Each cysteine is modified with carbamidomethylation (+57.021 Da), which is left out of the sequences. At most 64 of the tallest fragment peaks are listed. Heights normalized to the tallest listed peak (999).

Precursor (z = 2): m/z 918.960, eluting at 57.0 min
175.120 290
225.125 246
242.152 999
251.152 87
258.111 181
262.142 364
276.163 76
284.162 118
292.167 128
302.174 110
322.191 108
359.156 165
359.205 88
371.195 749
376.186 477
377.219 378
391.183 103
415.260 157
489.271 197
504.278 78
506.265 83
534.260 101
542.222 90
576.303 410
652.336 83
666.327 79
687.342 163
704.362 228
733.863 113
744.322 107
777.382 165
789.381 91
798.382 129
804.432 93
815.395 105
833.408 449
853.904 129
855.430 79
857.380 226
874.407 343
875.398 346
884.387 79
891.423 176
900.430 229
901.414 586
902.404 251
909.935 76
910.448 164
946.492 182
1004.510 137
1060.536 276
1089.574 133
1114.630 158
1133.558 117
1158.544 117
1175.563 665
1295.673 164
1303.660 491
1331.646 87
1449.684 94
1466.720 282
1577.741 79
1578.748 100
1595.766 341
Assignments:
| m/z | ion |
|---|---|
| 225.125 | b2-NH3 |
| 242.152 | b2 |
| 258.111 | int QE |
| 262.142 | y2 |
| 292.167 | int YK |
| 359.156 | y3-NH3 |
| 371.195 | b3 |
| 376.186 | y3 |
| 489.271 | y4 |
| 506.265 | a4 |
| 534.260 | b4 |
| 576.303 | y5 |
| 652.336 | y11++ |
| 687.342 | y6-NH3 |
| 704.362 | y6 |
| 733.863 | y12++ |
| 777.382 | b6 |
| 789.381 | y13-H2O++ |
| 798.382 | y13++ |
| 815.395 | y7-H2O |
| 833.408 | y7 |
| 853.904 | y14-NH3++ |
| 874.407 | b7-NH3 |
| 891.423 | b7 |
| 910.448 | prec-NH3++ |
| 946.492 | y8 |
| 1004.510 | b8 |
| 1060.536 | y9 |
| 1133.558 | b9 |
| 1158.544 | y10-NH3 |
| 1175.563 | y10 |
| 1303.660 | y11 |
| 1449.684 | y12-NH3 |
| 1466.720 | y12 |
| 1578.748 | y13-NH3 |
| 1595.766 | y13 |
Leading candidate: LQEYKDNIEQSLNDK
Confidence: 0.99
Chemical formula: C78H125N21O30; Calculated mass: 1835.8901 Da; Matched intensity: 67%; Backbone bonds with an ion: 12 of 14; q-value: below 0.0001; Protein match: Receptor expression-enhancing protein (693111, A0A8R2GDG7); Organism: Bombyx mori; Neutral mass: 1835.905 Da

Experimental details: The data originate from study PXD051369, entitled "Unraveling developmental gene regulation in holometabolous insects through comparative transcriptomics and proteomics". Organism(s): Bombyx mori. Sample conditions: material: whole animal; time: egg, freshly laid (white); stage: egg. The digesting enzyme was trypsin. Spectra from Orbitrap Exploris 480, fragmentation method HCD.